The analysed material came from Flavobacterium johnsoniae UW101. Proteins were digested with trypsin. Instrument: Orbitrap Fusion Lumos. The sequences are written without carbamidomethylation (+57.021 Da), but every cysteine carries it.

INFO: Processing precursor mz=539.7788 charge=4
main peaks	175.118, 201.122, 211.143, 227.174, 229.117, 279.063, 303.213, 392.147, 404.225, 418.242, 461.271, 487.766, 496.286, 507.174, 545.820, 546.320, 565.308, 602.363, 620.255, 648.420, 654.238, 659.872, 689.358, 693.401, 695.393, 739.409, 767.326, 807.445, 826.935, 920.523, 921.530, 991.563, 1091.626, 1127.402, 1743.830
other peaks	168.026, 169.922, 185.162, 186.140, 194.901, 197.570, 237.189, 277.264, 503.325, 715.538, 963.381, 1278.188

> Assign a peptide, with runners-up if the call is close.
* IDM(+31.99)LDFADLVALNKFDKR - very likely

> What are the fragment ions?
y1 = 175.118, a2 = 201.122, b2 = 229.117, DM(+31.99) internal = 279.063, y2 = 303.213, b3 = 392.147, y6++ = 404.225, y3 = 418.242, y8++ = 496.286, DM(+31.99)LD internal = 507.174, y9++ = 545.820, y9++ M+1 = 546.320, y4 = 565.308, y10++ = 602.363, b5 = 620.255, y11++ = 659.872, y5 = 693.401, y12++ = 695.393, b6 = 767.326, y6 = 807.445, y7 = 920.523, y7 M+1 = 921.530, y8 = 991.563

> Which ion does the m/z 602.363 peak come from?
m/z 602.363 is assigned as y10++, that is, the last 10 residues (LVALNKFDKR), charge 2+.

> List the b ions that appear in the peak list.
b2, b3, b5 and b6.